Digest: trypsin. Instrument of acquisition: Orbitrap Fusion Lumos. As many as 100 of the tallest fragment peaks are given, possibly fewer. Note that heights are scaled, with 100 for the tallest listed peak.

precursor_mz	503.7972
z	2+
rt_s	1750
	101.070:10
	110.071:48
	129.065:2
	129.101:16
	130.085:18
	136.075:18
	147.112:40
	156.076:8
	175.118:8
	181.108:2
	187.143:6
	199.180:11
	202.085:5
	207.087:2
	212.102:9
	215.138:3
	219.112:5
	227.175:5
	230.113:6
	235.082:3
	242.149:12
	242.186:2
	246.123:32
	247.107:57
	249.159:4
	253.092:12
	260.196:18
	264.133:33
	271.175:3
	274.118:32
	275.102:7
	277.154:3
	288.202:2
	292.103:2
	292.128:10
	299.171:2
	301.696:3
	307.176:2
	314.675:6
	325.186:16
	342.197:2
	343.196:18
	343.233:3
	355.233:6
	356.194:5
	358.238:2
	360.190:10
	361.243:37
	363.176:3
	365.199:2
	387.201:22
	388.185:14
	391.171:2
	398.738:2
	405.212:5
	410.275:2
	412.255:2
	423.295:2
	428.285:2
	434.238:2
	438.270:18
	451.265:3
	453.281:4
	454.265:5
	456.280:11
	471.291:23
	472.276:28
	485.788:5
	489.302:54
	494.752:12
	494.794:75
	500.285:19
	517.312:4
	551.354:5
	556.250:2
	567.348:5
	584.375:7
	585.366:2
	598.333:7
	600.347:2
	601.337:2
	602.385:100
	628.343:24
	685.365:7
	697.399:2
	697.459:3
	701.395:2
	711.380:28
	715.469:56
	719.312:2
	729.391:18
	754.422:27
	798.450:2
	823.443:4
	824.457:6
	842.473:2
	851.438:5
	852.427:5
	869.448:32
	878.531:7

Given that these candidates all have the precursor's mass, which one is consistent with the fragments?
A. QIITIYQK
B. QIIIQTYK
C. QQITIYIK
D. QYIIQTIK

Answer: D

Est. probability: 0.99
Annotation: 101.07 (a1), 129.10 (y1-H2O), 130.09 (y1-NH3), 136.08 (immonium Y), 147.11 (y1), 187.14 (internal-TI-CO), 199.18 (internal-II-CO), 212.10 (internal-QT-H2O), 215.14 (internal-TI), 227.18 (internal-II), 230.11 (internal-QT), 242.15 (internal-IQ), 242.19 (y2-H2O), 249.16 (internal-YI-CO), 260.20 (y2), 264.13 (a2), 274.12 (b2-H2O), 275.10 (b2-NH3), 277.15 (internal-YI), 292.13 (b2), 301.70 (y5²⁺), 325.19 (internal-IQT-H2O), 343.20 (internal-IQT), 343.23 (y3-H2O), 355.23 (internal-IIQ), 358.24 (y6²⁺), 361.24 (y3), 387.20 (b3-H2O), 388.19 (b3-NH3), 405.21 (b3), 456.28 (internal-IIQT), 471.29 (y4-H2O), 472.28 (y4-NH3), 489.30 (y4), 494.79 (parent-H2O²⁺), 500.29 (b4-H2O), 584.38 (y5-H2O), 602.39 (y5), 628.34 (b5-H2O), 697.46 (y6-H2O), 715.47 (y6), 729.39 (b6-H2O), 842.47 (b7-H2O), 878.53 (y7)